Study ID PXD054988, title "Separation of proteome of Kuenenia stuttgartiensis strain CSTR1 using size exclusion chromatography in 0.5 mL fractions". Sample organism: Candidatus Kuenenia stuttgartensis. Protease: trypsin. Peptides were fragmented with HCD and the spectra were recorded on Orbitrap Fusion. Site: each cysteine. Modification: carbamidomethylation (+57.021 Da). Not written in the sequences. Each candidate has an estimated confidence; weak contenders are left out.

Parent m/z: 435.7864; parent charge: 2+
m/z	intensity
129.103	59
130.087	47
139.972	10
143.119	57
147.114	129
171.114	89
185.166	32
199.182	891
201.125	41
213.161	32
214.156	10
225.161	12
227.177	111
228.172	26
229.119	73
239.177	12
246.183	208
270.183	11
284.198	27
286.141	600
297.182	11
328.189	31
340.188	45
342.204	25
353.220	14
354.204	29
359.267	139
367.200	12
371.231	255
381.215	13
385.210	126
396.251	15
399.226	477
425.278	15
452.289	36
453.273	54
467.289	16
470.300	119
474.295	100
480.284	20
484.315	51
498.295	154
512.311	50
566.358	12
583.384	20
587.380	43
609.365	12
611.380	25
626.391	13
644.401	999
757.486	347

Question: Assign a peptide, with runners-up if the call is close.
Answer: IIGLDLVK, probability 99%

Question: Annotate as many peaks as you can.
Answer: 129.103 y1-H2O+; 130.087 y1-NH3+; 143.119 internal IG-CO; 147.114 y1+; 171.114 internal IG; 185.166 internal LV-CO; 199.182 a2+; 201.125 internal LD-CO; 213.161 internal LV; 227.177 b2+; 228.172 y2-H2O+; 229.119 internal LD; 246.183 y2+; 284.198 b3+; 286.141 internal GLD; 328.189 internal DLV; 342.204 internal LDL; 359.267 y3+; 399.226 internal IGLD; 474.295 y4+; 484.315 a5+; 512.311 b5+; 587.380 y5+; 626.391 y6-H2O+; 644.401 y6+; 757.486 y7+

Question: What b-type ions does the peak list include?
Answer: b2, b3 and b5.